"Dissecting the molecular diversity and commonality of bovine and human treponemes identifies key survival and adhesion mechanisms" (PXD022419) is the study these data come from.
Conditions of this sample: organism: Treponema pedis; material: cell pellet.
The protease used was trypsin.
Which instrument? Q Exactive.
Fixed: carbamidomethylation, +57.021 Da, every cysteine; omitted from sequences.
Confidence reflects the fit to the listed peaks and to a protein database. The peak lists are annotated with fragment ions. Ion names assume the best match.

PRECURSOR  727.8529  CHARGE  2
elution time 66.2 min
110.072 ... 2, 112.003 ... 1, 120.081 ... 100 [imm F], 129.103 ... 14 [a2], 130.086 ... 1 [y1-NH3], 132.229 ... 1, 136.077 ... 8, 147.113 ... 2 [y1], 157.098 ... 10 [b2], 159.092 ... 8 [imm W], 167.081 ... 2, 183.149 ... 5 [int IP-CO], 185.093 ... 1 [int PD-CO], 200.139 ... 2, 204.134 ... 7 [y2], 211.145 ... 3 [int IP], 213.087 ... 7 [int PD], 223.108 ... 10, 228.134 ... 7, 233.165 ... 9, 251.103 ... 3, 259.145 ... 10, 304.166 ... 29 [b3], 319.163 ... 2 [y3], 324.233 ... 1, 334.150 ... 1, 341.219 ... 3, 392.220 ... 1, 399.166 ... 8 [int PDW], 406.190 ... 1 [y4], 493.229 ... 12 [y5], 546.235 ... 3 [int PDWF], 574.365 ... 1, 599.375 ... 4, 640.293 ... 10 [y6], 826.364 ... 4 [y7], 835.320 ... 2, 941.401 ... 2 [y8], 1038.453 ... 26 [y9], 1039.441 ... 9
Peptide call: GVFIPDWFSSDGK, 99%
Theoretical neutral mass: 1453.6878 Da
Precursor error: +2.4 ppm
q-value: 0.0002
From protein: YeeE/YedE family integral membrane protein (TPE_2674, S6A583)
Measured neutral mass: 1453.691 Da
Residues the ladder does not order: G1-V2